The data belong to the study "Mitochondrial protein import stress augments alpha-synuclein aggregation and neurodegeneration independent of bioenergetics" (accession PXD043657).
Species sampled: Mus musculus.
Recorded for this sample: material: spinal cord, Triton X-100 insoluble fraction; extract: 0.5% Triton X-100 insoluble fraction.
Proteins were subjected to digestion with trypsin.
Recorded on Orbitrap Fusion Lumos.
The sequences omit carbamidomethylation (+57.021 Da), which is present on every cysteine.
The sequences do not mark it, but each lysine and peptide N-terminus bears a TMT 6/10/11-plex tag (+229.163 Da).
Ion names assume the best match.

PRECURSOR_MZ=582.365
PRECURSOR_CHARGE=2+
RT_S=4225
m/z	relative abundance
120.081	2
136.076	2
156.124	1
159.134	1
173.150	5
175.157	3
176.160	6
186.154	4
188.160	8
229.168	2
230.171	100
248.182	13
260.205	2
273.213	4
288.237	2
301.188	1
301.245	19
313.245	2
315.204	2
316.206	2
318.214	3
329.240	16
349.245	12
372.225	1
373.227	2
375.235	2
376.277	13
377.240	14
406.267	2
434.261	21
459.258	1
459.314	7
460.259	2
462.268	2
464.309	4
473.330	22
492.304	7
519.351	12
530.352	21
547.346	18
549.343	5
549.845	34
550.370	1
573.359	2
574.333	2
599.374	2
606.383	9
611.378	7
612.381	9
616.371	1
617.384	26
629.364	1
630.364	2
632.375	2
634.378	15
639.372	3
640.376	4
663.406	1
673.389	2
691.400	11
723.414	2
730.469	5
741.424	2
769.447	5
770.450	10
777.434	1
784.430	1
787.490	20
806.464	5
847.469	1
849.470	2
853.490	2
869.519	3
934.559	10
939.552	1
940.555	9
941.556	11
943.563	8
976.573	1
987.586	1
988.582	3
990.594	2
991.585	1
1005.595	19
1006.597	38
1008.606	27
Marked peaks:
mz,ion
120.081,Imm-F
230.171,tag ion
349.245,a1
376.277,y1
377.240,b1
406.267,a2
434.261,b2
473.330,y2
519.351,a3
530.352,y3
547.346,b3
573.359,prec-H2O 2+
599.374,y4-H2O
606.383,a4
616.371,b4-H2O
617.384,y4
634.378,b4
663.406,a5
673.389,b5-H2O
691.400,b5
730.469,y5
770.450,b6-H2O
787.490,y6
Possible identities: {"FGLSGPK": 0.99}
Modifications: only the fixed ones; Calculated mass: 1162.7116 Da; Cleavages seen: 6 of 6; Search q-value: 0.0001; Protein: Periaxin (Prx, O55103); Taxon: Mus musculus; Precursor neutral mass: 1162.715 Da